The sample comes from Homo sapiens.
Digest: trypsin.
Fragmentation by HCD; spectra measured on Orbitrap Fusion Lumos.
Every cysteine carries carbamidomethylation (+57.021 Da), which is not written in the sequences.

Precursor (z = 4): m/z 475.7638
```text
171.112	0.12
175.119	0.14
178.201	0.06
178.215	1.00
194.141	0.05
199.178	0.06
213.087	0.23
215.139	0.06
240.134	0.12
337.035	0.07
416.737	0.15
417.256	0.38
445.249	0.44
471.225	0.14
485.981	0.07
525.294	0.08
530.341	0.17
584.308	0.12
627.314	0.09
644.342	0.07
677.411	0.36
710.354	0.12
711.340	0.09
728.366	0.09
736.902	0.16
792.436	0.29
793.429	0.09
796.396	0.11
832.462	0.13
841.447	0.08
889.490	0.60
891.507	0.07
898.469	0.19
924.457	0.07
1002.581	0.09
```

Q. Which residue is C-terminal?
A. R (arginine).

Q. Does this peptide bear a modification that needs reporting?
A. Yep: a diglycine remnant of ubiquitin on K14.

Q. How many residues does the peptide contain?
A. It has 15 residues.

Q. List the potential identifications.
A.
1. GIEKPPFELPDFIK(+114.04)R [0.99]

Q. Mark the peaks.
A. 171.112 b2 | 175.119 y1 | 213.087 int PD | 417.256 y2 | 445.249 y6^2 | 471.225 int PPFE | 530.341 y3 | 584.308 int PPFEL | 677.411 y4 | 736.902 y11^2 | 792.436 y5 | 889.490 y6 | 898.469 b8 | 1002.581 y7

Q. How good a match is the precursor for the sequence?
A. The error is +0.3 ppm relative to the theoretical m/z of 475.7636.

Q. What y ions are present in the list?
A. y1, y2, y3, y4, y5, y6, y7 and y11.

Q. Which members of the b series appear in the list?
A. b2 and b8.

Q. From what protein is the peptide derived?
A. Splicing factor 3B subunit 2 (SF3B2, Q13435), residues 516 to 530.